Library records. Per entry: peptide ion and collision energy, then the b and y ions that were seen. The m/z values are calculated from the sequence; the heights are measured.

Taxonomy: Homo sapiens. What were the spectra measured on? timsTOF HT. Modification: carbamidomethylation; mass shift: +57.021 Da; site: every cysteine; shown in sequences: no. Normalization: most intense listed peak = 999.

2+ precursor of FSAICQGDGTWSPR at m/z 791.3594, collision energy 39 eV
272.1717 825 y2
306.1448 999 b3
359.2037 399 y3
419.2289 488 b4
545.2831 600 y4
579.2595 494 b5
646.3307 247 y5
703.3522 578 y6
707.3181 320 b6
764.3396 196 b7
818.3792 258 y7
875.4006 640 y8
879.3665 241 b8
936.3880 337 b9
1003.4592 455 y9
1037.4357 135 b10
1163.4899 573 y10
1223.5150 208 b11
1276.5739 421 y11
1347.6110 270 y12
1434.6431 286 y13

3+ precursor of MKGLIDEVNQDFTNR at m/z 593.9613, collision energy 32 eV
289.1619 615 y2
390.2096 790 y3
394.2046 922 b7 2+
430.2483 867 b4
500.7602 999 b9 2+
537.2780 648 y4
543.3323 758 b5
652.3049 450 y5
658.3593 779 b6
780.3635 582 y6
787.4019 571 b7
803.3825 483 b14 2+
886.4703 395 b8
894.4064 505 y7
993.4749 483 y8
1122.5175 461 y9

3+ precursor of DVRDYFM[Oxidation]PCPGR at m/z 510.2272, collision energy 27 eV
293.6419 362 y5 2+
329.1932 500 y3
486.2307 395 b4
489.2238 201 y4
586.2766 999 y5
649.2940 556 b5
733.3120 310 y6
796.3624 157 b6
943.3978 354 b7

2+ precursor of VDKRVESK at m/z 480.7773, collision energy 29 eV
234.1448 999 y2
462.2558 893 y4
499.2987 559 b4
618.3569 519 y5
727.4097 613 b6
746.4519 440 y6
814.4418 666 b7
861.4789 559 y7

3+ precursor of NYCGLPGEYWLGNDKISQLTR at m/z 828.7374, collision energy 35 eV
276.1666 363 y2
278.1135 294 b2
438.1442 342 b3
495.1656 359 b4
517.3093 265 y4
604.3413 424 y5
608.2497 510 b5
715.8912 277 y12 2+
717.4254 232 y6
797.4229 265 y13 2+
845.5203 155 y7
890.4548 330 y15 2+
938.9813 999 y16 2+
960.5472 204 y8
995.5233 208 y17 2+
1024.0341 208 y18 2+
1104.0493 489 y19 2+
1131.6117 261 y10
1244.6957 147 y11